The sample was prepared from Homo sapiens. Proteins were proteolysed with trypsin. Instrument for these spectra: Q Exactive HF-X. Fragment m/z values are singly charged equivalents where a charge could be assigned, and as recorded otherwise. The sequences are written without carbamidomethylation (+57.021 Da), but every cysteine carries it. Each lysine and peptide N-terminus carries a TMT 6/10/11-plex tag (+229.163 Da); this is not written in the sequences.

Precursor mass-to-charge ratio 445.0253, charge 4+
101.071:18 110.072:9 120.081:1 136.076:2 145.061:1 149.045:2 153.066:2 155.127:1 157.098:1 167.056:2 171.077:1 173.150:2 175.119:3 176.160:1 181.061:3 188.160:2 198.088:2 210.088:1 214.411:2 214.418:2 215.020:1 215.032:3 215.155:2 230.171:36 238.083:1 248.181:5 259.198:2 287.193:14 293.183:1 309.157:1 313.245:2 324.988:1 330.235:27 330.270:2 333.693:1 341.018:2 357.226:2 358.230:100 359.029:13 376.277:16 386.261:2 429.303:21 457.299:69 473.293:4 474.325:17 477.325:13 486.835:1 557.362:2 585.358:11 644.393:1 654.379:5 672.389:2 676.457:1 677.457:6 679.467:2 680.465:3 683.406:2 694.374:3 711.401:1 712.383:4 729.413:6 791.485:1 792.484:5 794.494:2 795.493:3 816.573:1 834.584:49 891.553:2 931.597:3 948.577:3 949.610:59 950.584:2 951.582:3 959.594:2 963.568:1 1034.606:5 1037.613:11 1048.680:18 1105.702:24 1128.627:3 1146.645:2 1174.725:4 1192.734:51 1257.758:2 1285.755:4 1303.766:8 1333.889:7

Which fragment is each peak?
358.230 b2 | 457.299 b3 | 949.610 y4 | 1192.734 y7 | 834.584 y3 | 230.171 whole tag | 330.235 a2 | 1105.702 y6 | 429.303 a3 | 101.071 Imm-Q | 1048.680 y5 | 376.277 y1 | 287.193 b1 | 477.325 y2 | 585.358 b4 | 1303.766 y8-NH3 | 729.413 b6 | 654.379 b5-H2O | 712.383 b6-NH3 | 473.293 internal-DK | 1174.725 y7-H2O | 931.597 y4-H2O | 672.389 b5 | 259.198 a1 | 557.362 a4 | 157.098 internal-GV | 145.061 internal-SG | 816.573 y3-H2O | 711.401 b6-H2O | 644.393 a5

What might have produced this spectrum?
1. GAVQSGVDKTK	0.99

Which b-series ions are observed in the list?
b1, b2, b3, b4, b5 and b6.

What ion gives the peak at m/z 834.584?
The ion observed at m/z 834.584 is y3. It represents the last 3 residues (KTK), charge 1+.

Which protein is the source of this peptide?
Perilipin-3 (PLIN3, O60664), residues 156 to 166.

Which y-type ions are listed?
y1, y2, y3, y4, y5, y6 and y7.